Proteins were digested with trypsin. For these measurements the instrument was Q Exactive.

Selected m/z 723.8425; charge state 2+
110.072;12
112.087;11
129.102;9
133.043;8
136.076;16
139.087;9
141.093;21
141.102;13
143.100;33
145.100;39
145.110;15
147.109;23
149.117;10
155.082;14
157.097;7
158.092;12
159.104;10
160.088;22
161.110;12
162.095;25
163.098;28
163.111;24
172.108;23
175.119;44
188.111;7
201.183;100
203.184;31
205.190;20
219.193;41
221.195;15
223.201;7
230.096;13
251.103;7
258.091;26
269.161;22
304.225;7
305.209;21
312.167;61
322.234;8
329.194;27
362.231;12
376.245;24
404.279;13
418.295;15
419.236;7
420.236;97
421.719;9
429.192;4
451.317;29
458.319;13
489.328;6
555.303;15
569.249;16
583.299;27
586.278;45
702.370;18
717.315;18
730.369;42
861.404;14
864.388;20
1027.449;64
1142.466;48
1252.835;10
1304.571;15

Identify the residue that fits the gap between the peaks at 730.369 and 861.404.
It works out to 131.035, which fits methionine (M) (residue mass 131.040).

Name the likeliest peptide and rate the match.
(itraq8)-DYFMPC(cam)PGR
Probability: 0.99

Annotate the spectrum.
420.236  b1
1027.449  y8
312.167  y3-NH3
586.278  y5
175.119  y1
730.369  b3
329.194  y3
583.299  b2
864.388  y7
717.315  y6
702.370  a3
136.076  imm. Y
569.249  y5-NH3
555.303  a2
861.404  b4
158.092  y1-NH3
112.087  imm. R-NH3
133.043  imm. C(cam)